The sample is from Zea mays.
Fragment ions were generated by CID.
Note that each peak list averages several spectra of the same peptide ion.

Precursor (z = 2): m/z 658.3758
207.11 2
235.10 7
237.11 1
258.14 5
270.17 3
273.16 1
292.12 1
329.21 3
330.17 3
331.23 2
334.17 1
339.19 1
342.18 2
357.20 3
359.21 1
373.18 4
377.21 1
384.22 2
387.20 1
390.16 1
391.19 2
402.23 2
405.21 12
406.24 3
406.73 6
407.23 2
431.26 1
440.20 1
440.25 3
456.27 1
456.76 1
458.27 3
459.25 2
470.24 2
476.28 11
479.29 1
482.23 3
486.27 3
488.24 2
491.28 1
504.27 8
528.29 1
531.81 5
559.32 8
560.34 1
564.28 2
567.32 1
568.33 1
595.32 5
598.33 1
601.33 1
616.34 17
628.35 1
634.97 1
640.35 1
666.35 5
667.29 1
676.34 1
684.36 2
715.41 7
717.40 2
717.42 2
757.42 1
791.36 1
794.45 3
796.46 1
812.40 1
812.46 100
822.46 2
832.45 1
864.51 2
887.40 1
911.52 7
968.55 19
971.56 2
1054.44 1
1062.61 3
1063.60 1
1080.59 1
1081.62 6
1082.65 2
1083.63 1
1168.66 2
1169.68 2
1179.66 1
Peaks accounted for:
207.11,a2
235.10,b2
258.14,int. SIG
270.17,int. IGV
330.17,b3-H2O
331.23,y3
342.18,int. PML
357.20,int. SIGV
377.21,a4
387.20,b4-H2O
405.21,b4
406.73,y8++
407.23,y8++ 13C
456.27,y9++
456.76,y9++ 13C
476.28,a5
482.23,int. PVGPM
486.27,b5-H2O
504.27,b5
559.32,y5
595.32,int. PVGPML
601.33,b6
616.34,y6
715.41,y7
757.42,b8
812.46,y8
911.52,y9
968.55,y10
1080.59,b11-H2O
1081.62,y11
1168.66,y12
Assignment: FSIGVPVGPMLAK
Match confidence: very strong, 99%
Other possibilities: none in contention
Monoisotopic mass: 1314.7370 Da; Share of listed intensity explained: 72%